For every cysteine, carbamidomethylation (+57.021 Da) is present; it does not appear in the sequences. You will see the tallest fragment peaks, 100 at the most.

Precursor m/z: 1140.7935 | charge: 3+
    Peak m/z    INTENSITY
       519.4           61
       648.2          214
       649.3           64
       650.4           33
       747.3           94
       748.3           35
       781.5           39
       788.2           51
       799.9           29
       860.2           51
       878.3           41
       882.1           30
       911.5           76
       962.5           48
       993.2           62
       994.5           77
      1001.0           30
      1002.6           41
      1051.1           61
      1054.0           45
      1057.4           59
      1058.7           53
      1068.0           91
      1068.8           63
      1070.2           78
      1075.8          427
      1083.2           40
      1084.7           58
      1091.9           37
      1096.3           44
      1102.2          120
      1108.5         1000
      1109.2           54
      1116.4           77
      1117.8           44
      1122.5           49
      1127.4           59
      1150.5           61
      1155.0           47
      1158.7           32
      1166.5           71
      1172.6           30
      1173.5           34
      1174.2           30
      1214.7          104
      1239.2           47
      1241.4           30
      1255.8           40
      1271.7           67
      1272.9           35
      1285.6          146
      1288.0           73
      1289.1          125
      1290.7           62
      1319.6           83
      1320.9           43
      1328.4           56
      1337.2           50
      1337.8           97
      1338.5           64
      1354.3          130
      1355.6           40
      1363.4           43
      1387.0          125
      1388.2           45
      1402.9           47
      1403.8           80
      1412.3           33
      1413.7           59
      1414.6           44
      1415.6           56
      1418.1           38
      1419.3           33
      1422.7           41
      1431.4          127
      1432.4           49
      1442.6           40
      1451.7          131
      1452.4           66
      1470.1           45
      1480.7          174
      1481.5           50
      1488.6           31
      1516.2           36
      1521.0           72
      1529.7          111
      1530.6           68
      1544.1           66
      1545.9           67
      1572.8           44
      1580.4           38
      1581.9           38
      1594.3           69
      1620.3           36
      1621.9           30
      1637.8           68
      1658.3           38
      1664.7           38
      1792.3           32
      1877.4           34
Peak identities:
648.2 y6
747.3 y7
878.3 y8
1122.5 y10
1877.4 y15
1068.0 y17²⁺
1057.4 b9
1172.6 b10
1285.6 b11
911.5 b15²⁺
1214.7 b19²⁺
1387.0 b22²⁺
1451.7 b23²⁺
1529.7 b25²⁺
1075.8 y18-H3PO4²⁺
1431.4 b24-H3PO4²⁺
1480.7 b25-H3PO4²⁺
1337.8 b21²⁺ or b22-H3PO4²⁺
1108.5 precursor-H3PO4³⁺
649.3 y6 isotope
748.3 y7 isotope
Likeliest peptide: IREPGEVEFDIEEDYT(ph)T(ph)DEDMVEGVESK, 45% / IREPGEVEFDIEEDY(ph)T(ph)TDEDMVEGVESK, 40% / IREPGEVEFDIEEDY(ph)TT(ph)DEDMVEGVESK, 15%
The site of the modification is ambiguous.
From protein: Histone lysine demethylase PHF8 (Phf8, Q80TJ7) | Position in protein: 654-681 | Precursor neutral mass: 3419.359 Da

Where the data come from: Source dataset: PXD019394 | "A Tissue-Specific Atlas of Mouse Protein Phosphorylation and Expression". The biological source of the sample is Mus musculus. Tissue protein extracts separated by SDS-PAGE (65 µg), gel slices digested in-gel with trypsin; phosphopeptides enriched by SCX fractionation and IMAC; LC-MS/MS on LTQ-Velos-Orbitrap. The sample: run type: fraction series; material: testis; extract: phosphopeptides, SCX-IMAC enrichment; fraction: 10. Proteins were digested with trypsin. Ions fragmented via CID. The fragment scans are low resolution (about ±0.5 m/z).